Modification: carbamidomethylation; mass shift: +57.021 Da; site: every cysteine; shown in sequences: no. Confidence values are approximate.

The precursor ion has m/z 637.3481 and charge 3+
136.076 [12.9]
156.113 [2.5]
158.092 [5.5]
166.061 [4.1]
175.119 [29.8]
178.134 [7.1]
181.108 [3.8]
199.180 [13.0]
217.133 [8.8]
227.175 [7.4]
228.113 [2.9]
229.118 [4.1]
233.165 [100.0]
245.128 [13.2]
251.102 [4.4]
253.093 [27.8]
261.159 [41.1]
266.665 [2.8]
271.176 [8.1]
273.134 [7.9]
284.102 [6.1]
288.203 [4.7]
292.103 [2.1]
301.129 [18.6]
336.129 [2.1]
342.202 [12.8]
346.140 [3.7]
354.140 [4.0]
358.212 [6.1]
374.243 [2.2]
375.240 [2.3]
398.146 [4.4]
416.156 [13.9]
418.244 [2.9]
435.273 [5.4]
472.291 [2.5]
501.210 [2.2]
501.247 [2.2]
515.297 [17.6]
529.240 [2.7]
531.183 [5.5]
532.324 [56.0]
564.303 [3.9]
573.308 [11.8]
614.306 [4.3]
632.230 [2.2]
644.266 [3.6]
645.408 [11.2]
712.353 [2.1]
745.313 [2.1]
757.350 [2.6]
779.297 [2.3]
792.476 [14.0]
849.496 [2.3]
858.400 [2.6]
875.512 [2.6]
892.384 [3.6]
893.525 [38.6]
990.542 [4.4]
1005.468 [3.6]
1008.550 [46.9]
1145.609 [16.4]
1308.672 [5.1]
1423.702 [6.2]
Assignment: LFILDYHDTFIPFLR - confident, 99%
Precursor mass error: +4.5 ppm | Matched intensity: 89% | Bonds covered: 13 of 14 | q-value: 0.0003 | Stretches of unproven order: L1-F2
Peak identities:
136.076	imm Y
158.092	y1-NH3
175.119	y1
199.180	int(IL-CO)
217.133	int(PF-CO)
227.175	int(IL)
229.118	int(LD)
233.165	a2
245.128	int(PF)
253.093	int(HD)
261.159	b2
266.665	y4^2+
271.176	y2-NH3
273.134	int(YH-CO)
288.203	y2
301.129	int(YH)
336.129	int(HDT-H2O)
342.202	int(ILD)
354.140	int(HDT)
358.212	int(FIP)
374.243	b3
416.156	int(DYH)
418.244	y3-NH3
435.273	y3
501.210	int(HDTF)
515.297	y4-NH3
529.240	int(LDYH)
531.183	int(DYHD)
532.324	y4
564.303	y9-H2O^2+
573.308	y9^2+
645.408	y5
712.353	y11^2+
792.476	y6
875.512	y7-H2O
893.525	y7
990.542	y8-H2O
1008.550	y8
1145.609	y9
1308.672	y10
1423.702	y11

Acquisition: The peptides come from proteins digested with trypsin. Method used for fragmentation: HCD.